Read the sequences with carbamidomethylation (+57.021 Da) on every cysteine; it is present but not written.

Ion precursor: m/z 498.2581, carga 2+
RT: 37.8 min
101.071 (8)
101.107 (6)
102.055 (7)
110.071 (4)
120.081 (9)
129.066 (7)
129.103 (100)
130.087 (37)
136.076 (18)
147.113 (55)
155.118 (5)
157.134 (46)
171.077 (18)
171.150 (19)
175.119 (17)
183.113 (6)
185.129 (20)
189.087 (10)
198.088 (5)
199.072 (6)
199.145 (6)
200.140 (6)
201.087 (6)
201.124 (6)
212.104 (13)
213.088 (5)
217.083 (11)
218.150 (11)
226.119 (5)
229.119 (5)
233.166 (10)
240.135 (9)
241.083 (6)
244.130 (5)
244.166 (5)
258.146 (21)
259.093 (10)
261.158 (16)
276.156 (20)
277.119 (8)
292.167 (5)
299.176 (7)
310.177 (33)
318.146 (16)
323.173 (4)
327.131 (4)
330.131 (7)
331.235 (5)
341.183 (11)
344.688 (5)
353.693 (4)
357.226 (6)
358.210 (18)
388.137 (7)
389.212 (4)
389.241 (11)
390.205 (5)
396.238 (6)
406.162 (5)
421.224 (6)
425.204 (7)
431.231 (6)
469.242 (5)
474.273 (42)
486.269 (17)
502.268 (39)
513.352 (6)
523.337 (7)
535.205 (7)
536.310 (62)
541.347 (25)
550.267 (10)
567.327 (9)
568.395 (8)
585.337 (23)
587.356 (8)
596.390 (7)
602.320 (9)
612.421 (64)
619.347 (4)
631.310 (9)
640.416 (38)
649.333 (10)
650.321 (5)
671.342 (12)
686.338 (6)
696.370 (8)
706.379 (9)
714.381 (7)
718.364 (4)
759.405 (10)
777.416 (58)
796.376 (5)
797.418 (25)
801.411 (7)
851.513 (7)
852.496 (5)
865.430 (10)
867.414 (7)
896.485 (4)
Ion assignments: 101.11 [a1] | 102.06 [immonium E] | 129.10 [y1-H2O] | 130.09 [y1-NH3] | 136.08 [immonium Y] | 147.11 [y1] | 183.11 [b2-NH3] | 200.14 [b2] | 292.17 [y2-H2O] | 310.18 [y2] | 425.20 [y3] | 686.34 [b6] | 796.38 [y6] | 867.41 [y7]
Putative peptide: KAEEIDYK, likely, 70%

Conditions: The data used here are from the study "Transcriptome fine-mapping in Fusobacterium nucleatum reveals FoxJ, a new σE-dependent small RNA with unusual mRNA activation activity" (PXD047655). The sample was prepared from Fusobacterium nucleatum subsp. nucleatum ATCC 23726. Peptides were produced with trypsin as the protease. For these measurements the instrument was Orbitrap Fusion and fragmentation was done by HCD.